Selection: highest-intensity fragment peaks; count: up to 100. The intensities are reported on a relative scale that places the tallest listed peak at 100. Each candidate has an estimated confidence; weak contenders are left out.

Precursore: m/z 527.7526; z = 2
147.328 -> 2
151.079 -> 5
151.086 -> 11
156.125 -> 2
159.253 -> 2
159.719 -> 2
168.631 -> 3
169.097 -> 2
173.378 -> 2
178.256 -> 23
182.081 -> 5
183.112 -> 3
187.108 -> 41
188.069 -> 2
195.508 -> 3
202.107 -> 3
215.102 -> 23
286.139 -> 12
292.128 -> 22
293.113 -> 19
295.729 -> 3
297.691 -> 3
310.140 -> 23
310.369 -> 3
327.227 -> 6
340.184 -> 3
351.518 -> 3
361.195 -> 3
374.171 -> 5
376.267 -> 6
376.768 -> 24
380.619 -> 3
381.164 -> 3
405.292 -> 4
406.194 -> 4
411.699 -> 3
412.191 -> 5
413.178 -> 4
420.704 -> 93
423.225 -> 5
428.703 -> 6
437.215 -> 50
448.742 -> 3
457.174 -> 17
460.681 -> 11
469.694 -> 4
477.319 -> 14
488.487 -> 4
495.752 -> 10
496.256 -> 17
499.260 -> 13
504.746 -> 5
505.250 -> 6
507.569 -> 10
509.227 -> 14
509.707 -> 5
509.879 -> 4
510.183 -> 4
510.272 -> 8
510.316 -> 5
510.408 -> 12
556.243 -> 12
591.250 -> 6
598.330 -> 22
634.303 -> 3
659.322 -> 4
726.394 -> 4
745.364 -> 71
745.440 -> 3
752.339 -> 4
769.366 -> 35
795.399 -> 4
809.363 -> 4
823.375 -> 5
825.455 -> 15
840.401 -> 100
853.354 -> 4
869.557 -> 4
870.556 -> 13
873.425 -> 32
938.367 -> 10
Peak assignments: 182.081 y1 +Y | 310.140 y2 +Q | 457.174 y3 +M(ox) | 556.243 y4 +V | 769.366 y6 +GR | 840.401 y7 +A | 420.704 y7^2+ | 215.102 b2 +DV | 286.139 b3 +A | 499.260 b5 +GR | 598.330 b6 +V | 745.364 b7 +M(ox) | 873.425 b8 +Q | 437.215 b8^2+ | 292.128 y2-18 | 293.113 y2-17 | 752.339 y6-17 | 823.375 y7-17 | 412.191 y7-17^2+ | 428.703 b8-17^2+ | 187.108 a2 | 495.752 parent-64^2+
Top candidate: DVAGRVM(ox)QY
Est. probability: 99%
PTMs: oxidation on M7; Elemental formula: C44H71N13O15S; Theoretical neutral mass: 1053.4913 Da; Mass error: -0.6 ppm; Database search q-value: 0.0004; Source protein: Phosphofurin acidic cluster sorting protein 1 (PACS1, Q6VY07); Position in protein: 705-713; Taxon: Homo sapiens; Order not shown by the fragments: D1-V2, G4-R5

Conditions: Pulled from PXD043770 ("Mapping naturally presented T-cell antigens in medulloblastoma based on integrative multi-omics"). Sample: Homo sapiens. Sample conditions: material: brain tumor tissue; clinical group: medulloblastoma; extract: HLA class I immunoprecipitation (W6/32). Enzyme field: none; sample not digested. Acquisition: CID on Orbitrap Fusion Lumos.